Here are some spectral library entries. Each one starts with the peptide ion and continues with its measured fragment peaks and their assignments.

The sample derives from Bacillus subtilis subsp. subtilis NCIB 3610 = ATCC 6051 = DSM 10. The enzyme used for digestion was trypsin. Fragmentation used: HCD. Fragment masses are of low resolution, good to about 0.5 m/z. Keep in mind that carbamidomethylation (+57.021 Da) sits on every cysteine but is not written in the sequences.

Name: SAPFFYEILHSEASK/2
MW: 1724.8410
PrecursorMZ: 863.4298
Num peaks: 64
216.43 63
217.19 654
218.19 50
227.19 44
234.21 144 y2
238.15 45 b3-H2O
244.48 40
245.21 689
246.13 45
256.19 128 b3
261.14 40
262.08 95
267.18 42
283.09 65
295.14 43
305.20 139 y3
311.07 46
364.18 97
375.21 79 a4
385.16 117 b4-H2O
392.18 323
393.12 59
403.09 88 b4
406.21 44
425.17 59
434.18 85 y4
440.12 70
503.29 48 y5-H2O
521.22 286 y5
522.13 93 y5 M+1
527.17 98
532.12 86 b5-H2O
538.16 41
550.20 46 b5
553.13 46
555.23 80
588.58 50
640.24 79 y6-H2O
656.19 61
658.21 431 y6
659.28 68 y6 M+1
662.43 192 y11²⁺
684.24 178
685.32 54
735.88 127 y12²⁺
753.28 42 y7-H2O
771.28 340 y7
772.36 88 y7 M+1
775.47 121 y13-H2O²⁺
784.50 999 y13²⁺
797.26 108
803.26 41
820.03 41 y14²⁺
824.30 49 b7-H2O
849.63 54
854.54 62 prec-H2O²⁺
884.64 285 y8
910.40 42
943.39 41
995.68 71
1013.48 318 y9
1014.60 90 y9 M+1
1176.51 473 y10
1177.63 247 y10 M+1
Match confidence: near certain